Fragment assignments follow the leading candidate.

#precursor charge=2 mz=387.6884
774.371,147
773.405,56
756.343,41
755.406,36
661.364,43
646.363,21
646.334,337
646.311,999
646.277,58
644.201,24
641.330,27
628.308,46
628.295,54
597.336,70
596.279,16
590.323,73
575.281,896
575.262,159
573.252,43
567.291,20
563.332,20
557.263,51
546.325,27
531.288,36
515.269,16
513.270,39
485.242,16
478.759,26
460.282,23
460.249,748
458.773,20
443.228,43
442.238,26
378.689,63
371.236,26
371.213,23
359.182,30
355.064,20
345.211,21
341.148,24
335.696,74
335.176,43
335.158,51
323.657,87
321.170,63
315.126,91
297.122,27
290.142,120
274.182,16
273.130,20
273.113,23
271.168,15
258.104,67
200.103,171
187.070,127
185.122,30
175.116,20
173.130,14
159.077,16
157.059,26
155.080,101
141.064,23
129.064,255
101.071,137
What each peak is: 290.142 = y2 +RD, 460.249 = y4 +AV, 575.281 = y5 +D, 646.311 = y6 +A, 323.657 = y6^2, 359.182 = y7^2 +A, 129.064 = b2 +GA, 200.103 = b3 +A, 315.126 = b4 +D, 485.242 = b6 +AV, 641.330 = b7 +R, 321.170 = b7^2, 273.113 = y2-NH3, 442.238 = y4-H2O, 443.228 = y4-NH3, 557.263 = y5-H2O, 628.308 = y6-H2O, 297.122 = b4-H2O, 101.071 = a2, 378.689 = parent-H2O^2, 774.371 = parent, 159.077 = int. AD-CO, 187.070 = int. AD
Candidates, best first:
1) GAADAVRD | 0.99
Modified residues: none | Formula: C30H51N11O13 | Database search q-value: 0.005 | Species: Helicobacter pylori | Observed mass: 773.362 Da | Stretches of unproven order: A5-V6

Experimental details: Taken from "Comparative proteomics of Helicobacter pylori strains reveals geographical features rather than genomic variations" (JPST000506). Proteins were cut into peptides with trypsin.